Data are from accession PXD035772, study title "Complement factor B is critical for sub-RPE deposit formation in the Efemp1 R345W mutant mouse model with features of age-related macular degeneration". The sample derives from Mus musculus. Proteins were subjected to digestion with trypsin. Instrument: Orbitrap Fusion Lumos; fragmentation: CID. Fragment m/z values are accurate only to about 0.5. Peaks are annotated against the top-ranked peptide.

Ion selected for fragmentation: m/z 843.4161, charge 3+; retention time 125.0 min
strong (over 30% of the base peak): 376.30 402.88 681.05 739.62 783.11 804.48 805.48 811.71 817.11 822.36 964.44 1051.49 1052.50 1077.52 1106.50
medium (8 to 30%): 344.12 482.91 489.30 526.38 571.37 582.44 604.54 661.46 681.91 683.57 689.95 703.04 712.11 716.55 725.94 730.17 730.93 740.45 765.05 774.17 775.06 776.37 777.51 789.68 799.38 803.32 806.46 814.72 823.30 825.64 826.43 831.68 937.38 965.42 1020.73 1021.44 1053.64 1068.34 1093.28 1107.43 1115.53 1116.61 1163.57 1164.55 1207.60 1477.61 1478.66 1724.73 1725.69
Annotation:
804.48  y5
681.05  b12-H2O^2
739.62  b13^2
1051.49  y7
805.48  y5 13C
376.30  y1
402.88  y5^2
1052.50  y7 13C
783.11  b14^2
964.44  y6
1106.50  b8
661.46  b11^2
526.38  y7^2
1107.43  b8 13C
776.37  b5
965.42  y6 13C
689.95  b12^2
482.91  y6^2
712.11  y12^2
1163.57  b9
489.30  y2
604.54  y9^2
683.57  y11^2
703.04  y12-H2O^2
1477.61  b13
1020.73  b18^2
1093.28  y19^2
1164.55  b9 13C
582.44  b9^2
777.51  b5 13C
1724.73  b15
344.12  b1
1207.60  y9
ID: [+229.1629]-NPDGYC[+57.0215]GLGGTGVSC[+57.0215]PM[+15.9949]AIK[+229.1629]
Conf.: firm
Lower-ranked matches: none found
PTMs: a TMT 6/10/11-plex tag on the N-terminus, carbamidomethylation on C6, carbamidomethylation on C15, oxidation on M17 and a TMT 6/10/11-plex tag on K20
Molecular formula: C101[13C]8H176N26[15N]2O34S3
Monoisotopic mass: 2527.2275 Da
Intensity explained: 62%
Backbone bonds with an ion: 11 of 19
Organism: Mus musculus
Measured neutral mass: 2527.226 Da
Order not shown by the fragments: P2-Y5, C6-L8, G10-T11, P16-A18